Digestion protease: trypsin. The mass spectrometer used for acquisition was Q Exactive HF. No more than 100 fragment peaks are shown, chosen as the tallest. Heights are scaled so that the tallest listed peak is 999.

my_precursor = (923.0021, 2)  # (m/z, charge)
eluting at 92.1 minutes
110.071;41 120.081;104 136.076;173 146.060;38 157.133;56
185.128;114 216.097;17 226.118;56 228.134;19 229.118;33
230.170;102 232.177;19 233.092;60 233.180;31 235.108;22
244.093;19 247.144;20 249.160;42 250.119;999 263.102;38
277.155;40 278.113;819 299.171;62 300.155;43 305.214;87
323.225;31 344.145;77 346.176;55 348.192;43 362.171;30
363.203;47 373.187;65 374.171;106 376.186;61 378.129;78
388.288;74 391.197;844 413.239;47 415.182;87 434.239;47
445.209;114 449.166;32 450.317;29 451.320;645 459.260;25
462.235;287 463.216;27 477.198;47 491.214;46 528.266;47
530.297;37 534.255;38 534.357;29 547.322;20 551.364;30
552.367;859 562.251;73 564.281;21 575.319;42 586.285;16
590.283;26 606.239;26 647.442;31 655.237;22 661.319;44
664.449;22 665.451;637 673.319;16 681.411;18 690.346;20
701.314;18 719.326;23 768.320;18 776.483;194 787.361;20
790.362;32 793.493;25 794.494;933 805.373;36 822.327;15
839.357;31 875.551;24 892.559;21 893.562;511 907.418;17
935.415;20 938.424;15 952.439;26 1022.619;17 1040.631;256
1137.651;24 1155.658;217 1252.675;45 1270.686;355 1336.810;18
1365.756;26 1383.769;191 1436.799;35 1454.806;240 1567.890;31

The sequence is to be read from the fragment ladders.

At charge 2+, a precursor m/z of 923.0021 gives a neutral mass of 1843.990 Da.

y series, C-terminal end first, starting from the mass of water plus a proton (19.018):
y1 451.320: +432.302 = K(+304.21)
y2 552.367: +101.047 = T
y3 665.451: +113.084 = L/I
y4 794.494: +129.043 = E
y5 893.562: +99.068 = V
y6 1040.631: +147.069 = F
y7 1155.658: +115.027 = D
y8 1270.686: +115.028 = D
y9 1383.769: +113.083 = L/I
y10 1454.806: +71.037 = A
y11 1567.890: +113.084 = L/I
Step from the last y ion to MH+: 277.11 = a gap, perhaps N + Y

The b ions, taken from the N-terminus, build up from a proton (1.007):
b2 278.113: +277.106 = a gap, perhaps N + Y
b3 391.197: +113.084 = L/I
b4 462.235: +71.038 = A
b5 575.319: +113.084 = L/I
b6 690.346: +115.027 = D
b7 805.373: +115.027 = D
b8 952.439: +147.066 = F

Partial sequence: [277.106]LALDDFVELTK[TMTpro]. Leu and Ile weigh the same, so both are written L.

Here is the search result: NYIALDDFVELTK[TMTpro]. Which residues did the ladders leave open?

277.106 Da is NY, whose residues add up to 277.106.
The peptide's calculated mass is 1843.989 Da.

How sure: high
Annotation: immonium F at 120.081; immonium Y at 136.076; internal-IA-CO at 157.133; internal-IA at 185.128; internal-LD at 229.118; internal-DF-CO at 235.108; internal-FV at 247.144; internal-YI-CO at 249.160; a2 at 250.119; internal-DF at 263.102; internal-YI at 277.155; b2 at 278.113; internal-ALD at 300.155; whole tag at 305.214; internal-LDD at 344.145; internal-YIA at 348.192; internal-DFV at 362.171; a3 at 363.203; b3-H2O at 373.187; b3-NH3 at 374.171; internal-FVE at 376.186; internal-DDF at 378.129; b3 at 391.197; internal-IALD at 413.239; internal-ALDD at 415.182; a4 at 434.239; b4-NH3 at 445.209; y1 at 451.320; b4 at 462.235; internal-DDFV at 477.198; internal-LDDF at 491.214; y2-H2O at 534.357; a5 at 547.322; y2 at 552.367; b5 at 575.319; y3-H2O at 647.442; y3 at 665.451; b6-NH3 at 673.319; b6 at 690.346; y4-H2O at 776.483; b7-H2O at 787.361; y4 at 794.494; b7 at 805.373; y5-H2O at 875.551; y5 at 893.562; b8-NH3 at 935.415; b8 at 952.439; y6-H2O at 1022.619; y6 at 1040.631; y7-H2O at 1137.651; y7 at 1155.658; y8-H2O at 1252.675; y8 at 1270.686; y9-H2O at 1365.756; y9 at 1383.769; y10-H2O at 1436.799; y10 at 1454.806; y11 at 1567.890